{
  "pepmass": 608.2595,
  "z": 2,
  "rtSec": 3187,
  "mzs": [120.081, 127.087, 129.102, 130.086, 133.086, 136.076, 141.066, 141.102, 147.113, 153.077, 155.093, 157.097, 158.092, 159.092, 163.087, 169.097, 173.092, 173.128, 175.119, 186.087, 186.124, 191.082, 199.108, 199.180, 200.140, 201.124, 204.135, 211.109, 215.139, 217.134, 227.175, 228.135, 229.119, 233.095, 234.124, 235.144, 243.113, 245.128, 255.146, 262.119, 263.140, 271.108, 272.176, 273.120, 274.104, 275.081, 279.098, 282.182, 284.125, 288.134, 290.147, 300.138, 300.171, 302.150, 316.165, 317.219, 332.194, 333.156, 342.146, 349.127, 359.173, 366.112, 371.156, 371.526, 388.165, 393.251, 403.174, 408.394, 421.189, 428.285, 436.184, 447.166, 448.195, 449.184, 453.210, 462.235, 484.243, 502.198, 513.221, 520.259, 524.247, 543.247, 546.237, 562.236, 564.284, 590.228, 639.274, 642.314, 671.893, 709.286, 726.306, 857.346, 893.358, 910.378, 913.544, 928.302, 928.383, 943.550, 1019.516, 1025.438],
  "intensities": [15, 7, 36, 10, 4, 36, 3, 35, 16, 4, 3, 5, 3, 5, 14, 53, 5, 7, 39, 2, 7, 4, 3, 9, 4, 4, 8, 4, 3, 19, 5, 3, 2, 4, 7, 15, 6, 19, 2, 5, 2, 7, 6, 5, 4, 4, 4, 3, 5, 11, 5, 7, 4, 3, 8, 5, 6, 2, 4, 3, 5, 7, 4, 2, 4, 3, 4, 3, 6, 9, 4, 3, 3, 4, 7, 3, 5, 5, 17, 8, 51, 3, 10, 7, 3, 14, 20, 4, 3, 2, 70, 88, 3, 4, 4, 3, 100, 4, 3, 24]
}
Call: [Carbamyl]-FPAMSDAYDR (confidence 0.99)
Mods: carbamylation on the N-terminus
Elemental formula: C52H74N14O18S
Theoretical neutral mass: 1214.5026 Da
Mass error: +1.5 ppm
Explained intensity: 60%
Cleavages seen: 9 of 9
From protein: Purine nucleoside phosphorylase (PNP, P00491)
Residues: 159-168
Species: Homo sapiens
Order not fixed by the main ion series: none
Interpreted peaks:
928.383 → y8+
857.346 → y7+
726.306 → y6+
169.097 → internal-PA
524.247 → y4+
175.119 → y1+
136.076 → imm(Y)
141.102 → internal-PA-CO
1025.438 → y9+
639.274 → y5+
513.221 → y9++
120.081 → imm(F)
163.087 → a1+
288.134 → b2+
453.210 → y3+
300.138 → internal-PAM
502.198 → internal-PAMSD
273.120 → y2-NH3+
290.147 → y2+
359.173 → b3+
910.378 → y8-H2O+
274.104 → internal-SDA
436.184 → y3-NH3+
279.098 → internal-YD
191.082 → b1+
158.092 → y1-NH3+
709.286 → y6-NH3+

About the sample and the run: Organism of origin: Homo sapiens. Conditions of this sample: clinical group: histologically normal; time: adult; material: monocytes; extract: basic reversed-phase peptide fractionation; method: basic reversed-phase fractionation, LTQ Orbitrap Elite; fraction: 03. Protein cleavage by trypsin. Which fragmentation method? HCD.